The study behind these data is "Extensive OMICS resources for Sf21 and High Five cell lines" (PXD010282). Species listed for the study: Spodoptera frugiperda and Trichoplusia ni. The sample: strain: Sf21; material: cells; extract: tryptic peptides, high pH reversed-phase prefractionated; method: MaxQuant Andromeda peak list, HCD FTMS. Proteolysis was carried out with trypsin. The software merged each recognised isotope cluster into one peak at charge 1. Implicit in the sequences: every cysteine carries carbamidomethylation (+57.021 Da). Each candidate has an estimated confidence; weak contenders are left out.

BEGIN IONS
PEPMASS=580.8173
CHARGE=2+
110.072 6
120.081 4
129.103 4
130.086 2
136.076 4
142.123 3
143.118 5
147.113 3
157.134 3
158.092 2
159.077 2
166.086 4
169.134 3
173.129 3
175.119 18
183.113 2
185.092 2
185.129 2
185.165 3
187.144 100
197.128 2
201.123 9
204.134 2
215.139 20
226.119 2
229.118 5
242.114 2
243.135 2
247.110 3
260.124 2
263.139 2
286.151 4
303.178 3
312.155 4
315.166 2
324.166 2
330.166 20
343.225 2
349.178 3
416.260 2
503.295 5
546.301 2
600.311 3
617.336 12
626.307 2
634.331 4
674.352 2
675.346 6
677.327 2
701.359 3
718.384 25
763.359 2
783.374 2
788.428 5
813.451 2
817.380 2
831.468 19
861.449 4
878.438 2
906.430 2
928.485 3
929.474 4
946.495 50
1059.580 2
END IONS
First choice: TLDLTNSLQR
ID confidence: tentative, 55%
Other candidates: TLDITNSLQR [tentative, 45%]
Measured neutral mass: 1159.620 Da
Annotated peaks (first sequence): 187.144 -> a2, 946.495 -> y8, 718.384 -> y6, 330.166 -> b3, 215.139 -> b2, 831.468 -> y7, 175.119 -> y1, 617.336 -> y5, 201.123 -> internal SL, 503.295 -> y4, 229.118 -> internal LD, 929.474 -> y8-NH3, 286.151 -> y2-NH3, 312.155 -> b3-H2O, 600.311 -> y5-NH3, 303.178 -> y2, 928.485 -> y8-H2O, 173.129 -> internal SL-CO, 701.359 -> y6-NH3, 416.260 -> y3, 158.092 -> y1-NH3, 813.451 -> y7-H2O, 197.128 -> b2-H2O, 315.166 -> internal NSL, 1059.580 -> y9, 183.113 -> internal SL-H2O